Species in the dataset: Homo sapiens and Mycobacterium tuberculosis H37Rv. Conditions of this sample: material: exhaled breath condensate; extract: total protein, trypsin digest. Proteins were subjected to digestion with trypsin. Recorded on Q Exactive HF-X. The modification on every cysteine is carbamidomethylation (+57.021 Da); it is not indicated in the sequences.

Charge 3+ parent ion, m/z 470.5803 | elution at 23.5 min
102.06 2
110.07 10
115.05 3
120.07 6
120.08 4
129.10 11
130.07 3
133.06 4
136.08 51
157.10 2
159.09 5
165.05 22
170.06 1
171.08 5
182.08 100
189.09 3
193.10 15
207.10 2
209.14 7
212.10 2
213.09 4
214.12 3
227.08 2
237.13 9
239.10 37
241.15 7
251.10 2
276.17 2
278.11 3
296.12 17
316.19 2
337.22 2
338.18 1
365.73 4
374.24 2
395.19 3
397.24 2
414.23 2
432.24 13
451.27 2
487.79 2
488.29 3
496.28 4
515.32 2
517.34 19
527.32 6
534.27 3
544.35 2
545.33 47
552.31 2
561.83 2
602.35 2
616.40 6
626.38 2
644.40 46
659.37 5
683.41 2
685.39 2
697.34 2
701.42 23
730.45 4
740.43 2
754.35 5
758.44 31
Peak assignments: 102.06 y1-H2O | 110.07 H immonium | 120.07 y1 | 189.09 y2-H2O | 207.10 y2 | 209.14 a2 | 237.13 b2 | 338.18 b3 | 451.27 b4 | 496.28 b9^2 | 552.31 b5
First choice: HVTLTVKPDPDST
Posterior probability: 90%
Modified residues: none | Molecular formula: C61H100N16O22 | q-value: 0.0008 | Protein's organism: Mycobacterium tuberculosis | Neutral mass: 1408.719 Da | Residues the ladder does not order: H1-V2, V6-D9, P10-D11